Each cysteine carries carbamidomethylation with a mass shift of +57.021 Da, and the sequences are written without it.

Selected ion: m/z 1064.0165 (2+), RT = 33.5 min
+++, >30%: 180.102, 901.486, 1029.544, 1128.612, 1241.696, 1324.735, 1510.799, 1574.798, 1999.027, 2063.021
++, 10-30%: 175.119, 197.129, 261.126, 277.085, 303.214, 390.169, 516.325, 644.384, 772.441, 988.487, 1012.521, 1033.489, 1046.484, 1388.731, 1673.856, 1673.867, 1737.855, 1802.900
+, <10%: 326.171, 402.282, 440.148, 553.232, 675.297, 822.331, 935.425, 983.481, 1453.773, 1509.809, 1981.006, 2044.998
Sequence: LM(+15.99)EYGEM(+15.99)LVQEQQNVKR
Confidence: 99%
Modified residues: oxidation on M2 and oxidation on M7
Chemical formula: C89H147N25O31S2
Calculated monoisotopic mass: 2126.0136 Da
Explained intensity: 75%
Protein: Ribulose bisphosphate carboxylase/oxygenase activase, chloroplastic (LOC112286590, A9TBP0)
Protein positions: 393-409
Measured neutral mass: 2126.018 Da
Residues whose order the peaks leave open: L1-M2, G5-E6
Labelled peaks: 175.119 is y1, 197.129 is b2-64, 261.126 is b2, 277.085 is internal-M(+15.99)E, 303.214 is y2, 326.171 is b3-64, 390.169 is b3, 402.282 is y3, 440.148 is internal-M(+15.99)EY, 516.325 is y4, 553.232 is b4, 644.384 is y5, 675.297 is b6-64, 772.441 is y6, 822.331 is b7-64, 901.486 is y7, 1012.521 is y8-17, 1029.544 is y8, 1128.612 is y9, 1241.696 is y10, 1324.735 is y11-64, 1388.731 is y11, 1453.773 is y12-64, 1510.799 is y13-64, 1574.798 is y13, 1673.856 is y14-64, 1737.855 is y14, 1802.900 is y15-64

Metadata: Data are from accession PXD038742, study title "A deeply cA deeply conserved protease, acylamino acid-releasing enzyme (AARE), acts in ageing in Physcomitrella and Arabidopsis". Recorded for this sample: organism: Physcomitrella patens. The proteins had been digested by trypsin. Analysis was carried out on Q Exactive.